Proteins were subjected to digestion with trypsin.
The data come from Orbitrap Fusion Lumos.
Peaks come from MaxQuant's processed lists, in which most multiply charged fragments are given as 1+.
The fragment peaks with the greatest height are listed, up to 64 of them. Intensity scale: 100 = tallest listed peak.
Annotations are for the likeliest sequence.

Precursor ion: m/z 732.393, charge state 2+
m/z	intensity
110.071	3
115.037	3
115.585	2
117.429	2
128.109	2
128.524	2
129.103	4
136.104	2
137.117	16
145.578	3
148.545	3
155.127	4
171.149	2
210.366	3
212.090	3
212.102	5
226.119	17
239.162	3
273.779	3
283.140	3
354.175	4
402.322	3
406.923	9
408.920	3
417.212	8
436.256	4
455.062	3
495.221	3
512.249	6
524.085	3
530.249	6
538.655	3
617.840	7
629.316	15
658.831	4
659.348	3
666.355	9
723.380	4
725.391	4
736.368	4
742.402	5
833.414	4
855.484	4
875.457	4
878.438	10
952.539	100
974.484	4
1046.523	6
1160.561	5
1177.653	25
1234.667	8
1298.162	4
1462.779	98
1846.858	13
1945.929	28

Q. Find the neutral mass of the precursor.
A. In daltons, 1462.771, from (m/z − 1.00728) × 2.

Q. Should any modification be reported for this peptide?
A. Yes, the following: carbamidomethylation on C13 and a heavy SILAC label on K14.

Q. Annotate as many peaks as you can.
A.
155.127: y1
530.249: y4
629.316: y5
742.402: y6
855.484: y7
952.539: y8
1177.653: y10
1234.667: y11
617.840: y11^2+
512.249: b6
137.117: y1-H2O
212.102: b3-H2O
495.221: b6-NH3
723.380: precursor-H2O^2+
226.119: int. AGP
283.140: int. GPQ
354.175: int. AGPQ
436.256: int. PQPL

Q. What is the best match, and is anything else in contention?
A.
* ASAGPQPLLVQSC[+57.0215]K[+8.0142], 0.99

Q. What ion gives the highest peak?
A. The peak at m/z 952.539 is y8: the last 8 residues (PLLVQSCK), charge 1+.

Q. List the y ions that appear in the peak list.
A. y1, y4, y5, y6, y7, y8, y10 and y11.

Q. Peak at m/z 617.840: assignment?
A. The peak at m/z 617.840 is assigned to y11^2+, which represents the last 11 residues (GPQPLLVQSCK), charge 2+.

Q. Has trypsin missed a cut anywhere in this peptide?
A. The peptide contains none.